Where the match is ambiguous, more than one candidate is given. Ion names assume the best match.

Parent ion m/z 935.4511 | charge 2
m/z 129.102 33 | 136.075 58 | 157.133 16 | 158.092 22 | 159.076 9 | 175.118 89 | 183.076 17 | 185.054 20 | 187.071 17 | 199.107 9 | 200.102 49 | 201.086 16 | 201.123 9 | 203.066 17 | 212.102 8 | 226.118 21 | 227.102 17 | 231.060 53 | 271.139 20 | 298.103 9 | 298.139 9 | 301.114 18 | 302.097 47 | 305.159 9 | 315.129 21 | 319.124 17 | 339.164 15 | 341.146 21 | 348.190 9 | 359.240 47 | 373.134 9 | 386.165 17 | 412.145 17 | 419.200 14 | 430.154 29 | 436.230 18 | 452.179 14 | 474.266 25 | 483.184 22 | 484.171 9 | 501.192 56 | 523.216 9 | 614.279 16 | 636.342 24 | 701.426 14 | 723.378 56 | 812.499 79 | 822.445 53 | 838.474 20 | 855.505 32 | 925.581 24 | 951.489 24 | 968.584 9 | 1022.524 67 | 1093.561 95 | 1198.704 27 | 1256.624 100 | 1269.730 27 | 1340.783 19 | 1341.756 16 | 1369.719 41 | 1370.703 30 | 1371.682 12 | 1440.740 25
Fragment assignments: 175.118: y(1) +R, 436.230: y(3) +NF, 636.342: y(5) +SI, 723.378: y(6) +S, 822.445: y(7) +V, 951.489: y(8) +E, 1022.524: y(9) +A, 1093.561: y(10) +A, 1256.624: y(11) +Y, 1369.719: y(12) +L, 1440.740: y(13) +A, 231.060: b(2) +DD, 302.097: b(3) +A, 430.154: b(4) +Q, 501.192: b(5) +A, 614.279: b(6) +L, 158.092: y(1)-NH3, 305.159: y(2)-NH3, 419.200: y(3)-NH3, 412.145: b(4)-H2O, 483.184: b(5)-H2O, 484.171: b(5)-NH3, 203.066: a(2), 159.076: internal-DA-CO, 183.076: internal-AE-H2O, 187.071: internal-DA, 200.102: internal-AQ, 201.086: internal-AE, 201.123: internal-SI, 271.139: internal-AQA, 315.129: internal-DAQ, 348.190: internal-ALY, 386.165: internal-DAQA, 136.075: imm. Y
Putative IDs: {"DDAQALYAAEVSSINFR": "99%"}
Formula: C81H124N22O29 | Error: -1.5 ppm | Explained intensity: 65% | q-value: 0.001 | Observed mass: 1868.888 Da

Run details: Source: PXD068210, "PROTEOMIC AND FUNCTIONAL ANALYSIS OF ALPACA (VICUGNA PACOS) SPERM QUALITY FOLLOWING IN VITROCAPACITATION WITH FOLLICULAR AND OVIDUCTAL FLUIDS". Taxon: Vicugna pacos. Experimental condition: material: follicular fluid; time: preovulatory (7-9 mm follicles). Cleavage enzyme: trypsin. Data were collected with HCD fragmentation on Q Exactive.